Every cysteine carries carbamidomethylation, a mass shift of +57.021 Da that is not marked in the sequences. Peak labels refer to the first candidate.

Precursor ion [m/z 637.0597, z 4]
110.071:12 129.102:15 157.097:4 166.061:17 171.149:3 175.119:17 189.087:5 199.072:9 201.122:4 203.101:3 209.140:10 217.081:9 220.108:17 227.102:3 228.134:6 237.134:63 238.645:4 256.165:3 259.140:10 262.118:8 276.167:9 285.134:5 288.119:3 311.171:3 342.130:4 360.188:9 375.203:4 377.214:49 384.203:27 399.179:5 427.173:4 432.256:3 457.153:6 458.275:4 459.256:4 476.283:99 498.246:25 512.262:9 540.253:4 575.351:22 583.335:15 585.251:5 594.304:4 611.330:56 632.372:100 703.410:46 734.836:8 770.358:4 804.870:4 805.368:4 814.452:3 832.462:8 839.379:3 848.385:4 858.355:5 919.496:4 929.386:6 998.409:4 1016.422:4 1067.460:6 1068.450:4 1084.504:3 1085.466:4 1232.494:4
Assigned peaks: 175.119 (y1 +R) | 276.167 (y2 +T) | 377.214 (y3 +T) | 476.283 (y4 +V) | 238.645 (y4++) | 575.351 (y5 +V) | 632.372 (y6 +G) | 703.410 (y7 +A) | 237.134 (b2 +VH) | 384.203 (b3 +F) | 498.246 (b4 +N) | 611.330 (b5 +L) | 734.836 (b13++) | 770.358 (b14++ +A) | 259.140 (y2-NH3) | 360.188 (y3-NH3) | 458.275 (y4-H2O) | 459.256 (y4-NH3) | 594.304 (b5-NH3) | 804.870 (b15-H2O++) | 848.385 (b16-H2O++) | 209.140 (a2) | 583.335 (a5) | 129.102 (int GV-CO) | 157.097 (int GV) | 189.087 (int SE-CO) | 199.072 (int SE-H2O) | 201.122 (int VT) | 203.101 (int TT) | 217.081 (int SE) | 227.102 (int PE) | 228.134 (int NL) | 256.165 (int GVV) | 262.118 (int FN) | 285.134 (int HF) | 288.119 (int SEA) | 342.130 (int PED) | 375.203 (int FNL) | 399.179 (int HFN) | 512.262 (int HFNL) | 585.251 (int PEDDK) | 110.071 (Imm-H) | 805.368 (b15-H2O++ iso1)
Matches:
1) VHFNLPEDDKGSEASSEAGVVTTR | high, 99%
Theoretical neutral mass: 2544.2092 Da
Error: +0.2 ppm

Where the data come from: The sample: run type: standard. Fragmentation by HCD. Source: synthetic peptides.